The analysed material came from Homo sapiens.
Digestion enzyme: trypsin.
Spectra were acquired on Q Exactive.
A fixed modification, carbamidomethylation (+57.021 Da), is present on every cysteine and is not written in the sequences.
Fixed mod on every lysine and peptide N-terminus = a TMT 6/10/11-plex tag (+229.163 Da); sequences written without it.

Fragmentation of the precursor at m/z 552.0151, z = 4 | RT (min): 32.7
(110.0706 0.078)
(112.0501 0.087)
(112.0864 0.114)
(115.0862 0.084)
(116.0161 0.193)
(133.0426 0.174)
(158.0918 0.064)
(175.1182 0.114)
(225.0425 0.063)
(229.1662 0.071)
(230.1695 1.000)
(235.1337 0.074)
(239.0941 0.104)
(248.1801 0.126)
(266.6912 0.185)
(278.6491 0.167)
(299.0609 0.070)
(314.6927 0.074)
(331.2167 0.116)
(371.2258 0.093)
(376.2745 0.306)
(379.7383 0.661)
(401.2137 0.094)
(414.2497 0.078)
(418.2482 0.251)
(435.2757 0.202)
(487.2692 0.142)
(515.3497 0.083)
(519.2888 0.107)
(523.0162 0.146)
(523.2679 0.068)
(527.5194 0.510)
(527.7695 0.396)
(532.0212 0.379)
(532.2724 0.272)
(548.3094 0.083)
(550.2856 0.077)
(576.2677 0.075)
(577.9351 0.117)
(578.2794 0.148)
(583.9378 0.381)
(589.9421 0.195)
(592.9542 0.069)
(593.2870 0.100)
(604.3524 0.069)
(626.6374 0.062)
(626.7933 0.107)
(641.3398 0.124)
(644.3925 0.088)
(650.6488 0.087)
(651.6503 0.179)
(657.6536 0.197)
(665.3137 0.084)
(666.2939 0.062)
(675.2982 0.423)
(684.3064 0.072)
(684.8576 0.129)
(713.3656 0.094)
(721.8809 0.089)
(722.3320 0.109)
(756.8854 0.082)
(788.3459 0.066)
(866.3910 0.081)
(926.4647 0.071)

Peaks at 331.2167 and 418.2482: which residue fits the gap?
Gap 87.0315: serine (S), residue mass 87.0320.

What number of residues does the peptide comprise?
15 residues in total.

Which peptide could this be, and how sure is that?
TSCSGSGERES(ph)PERK, probability 99%

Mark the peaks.
112.0864,imm R-NH3
133.0426,imm C(cam)
230.1695,tag ion
266.6912,y2++
331.2167,b1
371.2258,y4-NH3++
376.2745,y1
379.7383,y4++
414.2497,y5-H3PO4++
418.2482,b2
515.3497,y2-NH3
527.5194,precursor-H3PO4++++
527.7695,precursor-H3PO4++++ 13C
550.2856,a3
576.2677,b9++
578.2794,b3
644.3925,y3-NH3
665.3137,b4
675.2982,b11-H3PO4++
721.8809,y11-H3PO4++
722.3320,b5
788.3459,b13-H3PO4++
866.3910,b7